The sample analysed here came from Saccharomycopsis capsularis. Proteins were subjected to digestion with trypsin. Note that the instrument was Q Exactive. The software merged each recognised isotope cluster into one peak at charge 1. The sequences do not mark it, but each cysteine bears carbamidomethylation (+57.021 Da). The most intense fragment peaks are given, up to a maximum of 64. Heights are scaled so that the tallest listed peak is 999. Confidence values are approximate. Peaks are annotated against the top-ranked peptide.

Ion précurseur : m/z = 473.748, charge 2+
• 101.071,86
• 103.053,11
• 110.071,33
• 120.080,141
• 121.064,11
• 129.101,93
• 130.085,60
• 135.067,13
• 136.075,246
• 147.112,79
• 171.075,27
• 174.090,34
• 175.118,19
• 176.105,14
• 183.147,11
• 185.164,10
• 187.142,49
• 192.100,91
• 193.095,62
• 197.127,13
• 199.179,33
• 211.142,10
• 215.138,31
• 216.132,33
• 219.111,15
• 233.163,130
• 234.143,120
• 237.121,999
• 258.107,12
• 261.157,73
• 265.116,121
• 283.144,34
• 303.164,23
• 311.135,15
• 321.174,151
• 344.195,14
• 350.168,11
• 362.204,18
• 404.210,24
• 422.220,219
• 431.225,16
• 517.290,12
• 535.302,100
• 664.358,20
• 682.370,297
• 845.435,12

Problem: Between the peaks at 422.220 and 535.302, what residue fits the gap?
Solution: The gap amounts to 113.082; the matching residue is leucine or isoleucine (L/I) at residue mass 113.084.

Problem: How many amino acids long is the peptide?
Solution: Peptide length = 8 residues.

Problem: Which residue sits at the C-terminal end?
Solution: Lysine (K)

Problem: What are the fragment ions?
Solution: [(237.121, "a2"), (682.370, "y6"), (136.075, "imm(Y)"), (422.220, "y4"), (321.174, "y3"), (120.080, "imm(F)"), (233.163, "internal-FI-CO"), (265.116, "b2"), (234.143, "y2"), (535.302, "y5"), (129.101, "y1-H2O"), (147.112, "y1"), (261.157, "internal-FI"), (130.085, "y1-NH3"), (187.142, "internal-IT-CO"), (283.144, "internal-YF-CO"), (216.132, "y2-H2O"), (215.138, "internal-IT"), (404.210, "y4-H2O"), (303.164, "y3-H2O"), (664.358, "y6-H2O"), (362.204, "internal-FIT"), (311.135, "internal-YF"), (344.195, "internal-FIT-H2O"), (197.127, "internal-IT-H2O"), (845.435, "y7"), (517.290, "y5-H2O")]

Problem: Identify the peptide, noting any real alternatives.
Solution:
1. TYFITSSK (confidence 99%)

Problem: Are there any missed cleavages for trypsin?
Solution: None.

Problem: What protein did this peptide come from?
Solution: Eukaryotic translation initiation factor 3 subunit I (TIF34, A0AAV5QF66, Saccharomycopsis crataegensis), residues 204 to 211.

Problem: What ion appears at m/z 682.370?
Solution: m/z 682.370 is labelled y6, which refers to the last 6 residues (FITSSK), charge 1+.

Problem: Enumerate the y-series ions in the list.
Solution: y1, y2, y3, y4, y5, y6 and y7.